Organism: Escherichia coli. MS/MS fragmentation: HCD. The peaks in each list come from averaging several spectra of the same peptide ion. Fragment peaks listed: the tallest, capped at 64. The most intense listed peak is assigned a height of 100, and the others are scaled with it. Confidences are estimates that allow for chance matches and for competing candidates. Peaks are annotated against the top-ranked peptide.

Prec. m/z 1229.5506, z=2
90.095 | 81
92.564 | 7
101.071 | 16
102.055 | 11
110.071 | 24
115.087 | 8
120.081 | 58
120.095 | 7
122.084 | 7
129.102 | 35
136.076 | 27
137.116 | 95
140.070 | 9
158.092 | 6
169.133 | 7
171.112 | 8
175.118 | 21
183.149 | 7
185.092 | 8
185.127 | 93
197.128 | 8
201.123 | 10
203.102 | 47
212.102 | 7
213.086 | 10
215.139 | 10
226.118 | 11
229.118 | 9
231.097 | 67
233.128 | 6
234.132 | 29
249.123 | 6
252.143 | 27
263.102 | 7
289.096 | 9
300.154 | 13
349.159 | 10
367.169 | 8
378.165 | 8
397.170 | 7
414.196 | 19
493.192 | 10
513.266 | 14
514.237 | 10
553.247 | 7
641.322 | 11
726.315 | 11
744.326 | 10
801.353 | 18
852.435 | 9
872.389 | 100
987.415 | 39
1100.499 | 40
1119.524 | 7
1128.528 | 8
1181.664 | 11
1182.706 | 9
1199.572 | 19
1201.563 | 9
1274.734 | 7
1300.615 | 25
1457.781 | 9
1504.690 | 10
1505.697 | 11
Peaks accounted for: 101.07 -> Imm-Q; 102.06 -> Imm-E; 120.08 -> Imm-F; 203.10 -> a2; 213.09 -> b2-18; 231.10 -> b2; 378.17 -> b3; 493.19 -> b4
Candidates, best first:
1. TEFDK(cam)DNGFTVLDAC(cam)QVNDR(cam) (outside chance)
2. TEFDKDNGFTVLD(cam)AC(cam)QVNDR(cam) (outside chance)
3. TEFDKDNGFTVLDAC(cam)QVND(cam)R(cam) (outside chance)
4. TEFDKD(cam)NGFTVLDAC(cam)QVNDR(cam) (outside chance)
Same sequence; the site is what is uncertain.